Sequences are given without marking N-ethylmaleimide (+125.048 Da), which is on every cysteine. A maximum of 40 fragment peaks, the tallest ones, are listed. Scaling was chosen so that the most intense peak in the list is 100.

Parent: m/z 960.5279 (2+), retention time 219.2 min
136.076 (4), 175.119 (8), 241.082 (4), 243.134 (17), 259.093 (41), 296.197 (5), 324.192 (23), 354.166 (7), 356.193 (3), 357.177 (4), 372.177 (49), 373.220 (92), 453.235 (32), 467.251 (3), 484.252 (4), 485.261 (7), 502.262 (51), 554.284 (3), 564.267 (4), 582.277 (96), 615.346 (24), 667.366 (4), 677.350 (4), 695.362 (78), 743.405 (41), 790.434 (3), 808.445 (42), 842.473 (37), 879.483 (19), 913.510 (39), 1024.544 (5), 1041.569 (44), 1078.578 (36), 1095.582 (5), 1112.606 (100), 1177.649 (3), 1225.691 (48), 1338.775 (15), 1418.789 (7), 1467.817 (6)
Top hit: (-17.03)-QVIEELIAQAVQLEPTR [near certain]
Elemental formula: C85H142N22O28
Precursor mass error: +2.5 ppm
Matched intensity: 99%
Backbone bonds with an ion: 13 of 16
Source protein: tRNA (32-2'-O)-methyltransferase regulator THADA (THADA, Q9VWB9)
Position in protein: 502-518
Observed mass: 1919.041 Da
Order taken from the database: Q1-I3, P15-T16
Annotation:
* 175.119 = y(1)
* 373.220 = y(3)
* 502.262 = y(4)
* 615.346 = y(5)
* 743.405 = y(6)
* 842.473 = y(7)
* 913.510 = y(8)
* 1041.569 = y(9)
* 1112.606 = y(10)
* 1225.691 = y(11)
* 1338.775 = y(12)
* 1467.817 = y(13)
* 324.192 = b(3)
* 453.235 = b(4)
* 582.277 = b(5)
* 695.362 = b(6)
* 808.445 = b(7)
* 879.483 = b(8)
* 1078.578 = b(10)
* 1177.649 = b(11)
* 1418.789 = b(13)
* 356.193 = y(3)-NH3
* 484.252 = y(4)-H2O
* 1024.544 = y(9)-NH3
* 1095.582 = y(10)-NH3
* 564.267 = b(5)-H2O
* 677.350 = b(6)-H2O
* 790.434 = b(7)-H2O
* 296.197 = a(3)
* 554.284 = a(5)
* 667.366 = a(6)
* 241.082 = internal EE-H2O
* 243.134 = internal IE
* 259.093 = internal EE
* 354.166 = internal IEE-H2O
* 372.177 = internal IEE
* 485.261 = internal IEEL

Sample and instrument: organism=Drosophila melanogaster. enzyme=trypsin. Instrument used: Q Exactive Plus. Fragmentation used: HCD.